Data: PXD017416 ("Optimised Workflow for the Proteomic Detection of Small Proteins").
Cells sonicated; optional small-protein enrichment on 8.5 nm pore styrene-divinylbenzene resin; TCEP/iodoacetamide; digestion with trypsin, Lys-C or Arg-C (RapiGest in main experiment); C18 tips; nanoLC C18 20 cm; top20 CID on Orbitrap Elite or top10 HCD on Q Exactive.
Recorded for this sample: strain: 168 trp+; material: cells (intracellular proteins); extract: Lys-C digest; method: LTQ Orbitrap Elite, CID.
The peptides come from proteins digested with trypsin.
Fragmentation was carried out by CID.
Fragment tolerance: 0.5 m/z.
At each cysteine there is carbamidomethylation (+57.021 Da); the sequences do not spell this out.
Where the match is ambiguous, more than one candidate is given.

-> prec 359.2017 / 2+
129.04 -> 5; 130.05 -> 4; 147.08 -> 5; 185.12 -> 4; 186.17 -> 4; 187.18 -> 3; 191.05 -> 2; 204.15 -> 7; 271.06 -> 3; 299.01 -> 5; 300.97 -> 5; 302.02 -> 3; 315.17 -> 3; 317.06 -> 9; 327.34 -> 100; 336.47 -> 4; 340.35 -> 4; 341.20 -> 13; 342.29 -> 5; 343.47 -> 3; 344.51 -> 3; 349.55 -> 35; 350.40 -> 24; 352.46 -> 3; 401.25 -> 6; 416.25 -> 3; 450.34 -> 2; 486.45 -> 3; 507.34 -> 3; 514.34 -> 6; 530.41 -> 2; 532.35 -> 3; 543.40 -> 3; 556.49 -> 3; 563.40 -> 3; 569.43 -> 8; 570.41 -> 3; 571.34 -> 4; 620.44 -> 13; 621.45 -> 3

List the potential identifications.
PGM[+15.9949]VIGK, 99%

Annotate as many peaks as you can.
147.08  y1
204.15  y2
416.25  y4
563.40  y5
620.44  y6
401.25  b4
514.34  b5
571.34  b6
621.45  y6 13C

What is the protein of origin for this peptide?
Small ribosomal subunit protein uS3 (rpsC, P21465), residues 72 to 78.

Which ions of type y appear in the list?
y1, y2, y4, y5 and y6.